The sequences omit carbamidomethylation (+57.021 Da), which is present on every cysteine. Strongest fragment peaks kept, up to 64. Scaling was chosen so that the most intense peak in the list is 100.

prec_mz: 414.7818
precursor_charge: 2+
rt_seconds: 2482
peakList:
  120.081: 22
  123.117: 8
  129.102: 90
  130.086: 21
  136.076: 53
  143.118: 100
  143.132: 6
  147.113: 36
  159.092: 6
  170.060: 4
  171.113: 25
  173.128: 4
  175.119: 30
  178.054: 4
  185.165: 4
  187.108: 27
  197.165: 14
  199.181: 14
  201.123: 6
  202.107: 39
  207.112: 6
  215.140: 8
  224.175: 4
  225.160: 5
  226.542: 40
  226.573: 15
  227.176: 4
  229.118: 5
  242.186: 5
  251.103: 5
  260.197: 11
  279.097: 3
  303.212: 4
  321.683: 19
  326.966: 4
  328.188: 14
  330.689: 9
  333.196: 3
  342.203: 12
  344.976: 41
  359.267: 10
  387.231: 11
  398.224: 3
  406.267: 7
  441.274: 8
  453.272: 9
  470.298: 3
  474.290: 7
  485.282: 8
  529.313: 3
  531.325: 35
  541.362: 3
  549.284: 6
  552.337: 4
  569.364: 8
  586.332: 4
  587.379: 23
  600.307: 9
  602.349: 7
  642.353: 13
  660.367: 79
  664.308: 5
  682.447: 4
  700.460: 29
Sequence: KLIDVLK - high
Molecular formula: C39H73N9O10; Calculated mass: 827.5480 Da; Error: +1.2 ppm; Source protein: ATPase with chaperone activity, ATP-binding subunit (Ferpe_0227, H9UA35); Residues: 264-270; Measured neutral mass: 827.549 Da
Fragment annotation:
y1-H2O 129.10
y1-NH3 130.09
y1 147.11
b2-H2O 224.18
b2-NH3 225.16
b2 242.19
y2 260.20
y3 359.27
precursor-NH3^2 406.27
b4-NH3 453.27
b4 470.30
y4 474.29
b5-NH3 552.34
b5 569.36
y5 587.38
b6 682.45
y6 700.46

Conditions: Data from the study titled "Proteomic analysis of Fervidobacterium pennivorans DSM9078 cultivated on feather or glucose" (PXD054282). Species sampled: Fervidobacterium pennivorans DSM 9078. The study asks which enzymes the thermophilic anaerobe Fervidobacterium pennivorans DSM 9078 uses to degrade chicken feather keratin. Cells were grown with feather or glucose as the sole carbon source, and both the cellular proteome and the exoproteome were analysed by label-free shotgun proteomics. Recorded for this sample: strain: DSM 9078; genome: CP003260. Proteolysis: trypsin. The mass spectrometer used for acquisition was Orbitrap Exploris 480.